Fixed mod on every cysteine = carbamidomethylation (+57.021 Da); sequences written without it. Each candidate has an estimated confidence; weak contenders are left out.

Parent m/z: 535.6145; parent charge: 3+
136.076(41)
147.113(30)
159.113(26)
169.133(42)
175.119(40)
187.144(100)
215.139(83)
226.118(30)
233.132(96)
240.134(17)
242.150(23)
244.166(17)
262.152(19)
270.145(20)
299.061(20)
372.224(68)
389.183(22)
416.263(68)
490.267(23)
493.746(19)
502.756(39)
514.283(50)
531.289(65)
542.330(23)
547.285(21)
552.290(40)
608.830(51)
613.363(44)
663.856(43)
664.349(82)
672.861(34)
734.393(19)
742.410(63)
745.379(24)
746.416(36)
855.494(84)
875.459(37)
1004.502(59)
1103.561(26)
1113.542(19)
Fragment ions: 175.119: y1, 233.132: a2, 242.150: internal LQ, 389.183: b3, 416.263: y4, 493.746: y9-H2O²⁺, 502.756: y9²⁺, 514.283: precursor-CH4SO³⁺, 531.289: y5, 552.290: y10²⁺, 608.830: y11²⁺, 663.856: y12-H2O²⁺, 664.349: y12-NH3²⁺, 672.861: y12²⁺, 746.416: y7, 875.459: y8, 1004.502: y9, 1103.561: y10
Plausible peptides:
- M(ox)LQLVEESKDAGIR, probability 0.99
Modified residues: oxidation on M1; Chemical formula: C67H117N19O24S; Calculated mass: 1603.8240 Da; Mass error: -1.4 ppm; Backbone bonds with an ion: 9 of 13; Source protein: Synaptosomal-associated protein 25 (Snap25, P60879); Species: Mus musculus; Neutral mass: 1603.822 Da

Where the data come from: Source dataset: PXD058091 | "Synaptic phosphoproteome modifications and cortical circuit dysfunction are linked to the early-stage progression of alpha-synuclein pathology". Material from Mus musculus was analysed. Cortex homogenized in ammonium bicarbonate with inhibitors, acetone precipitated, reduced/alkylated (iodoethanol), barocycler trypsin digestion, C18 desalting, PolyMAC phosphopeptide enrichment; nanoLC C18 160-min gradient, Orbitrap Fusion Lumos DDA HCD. Conditions of this sample: strain: C57; material: sensorimotor cortex homogenate; treatment: alpha-synuclein preformed fibrils; time: 3 months post-injection; extract: phosphopeptide enrichment (PolyMAC). The proteins underwent trypsin digestion. Measured on Orbitrap Fusion Lumos (HCD).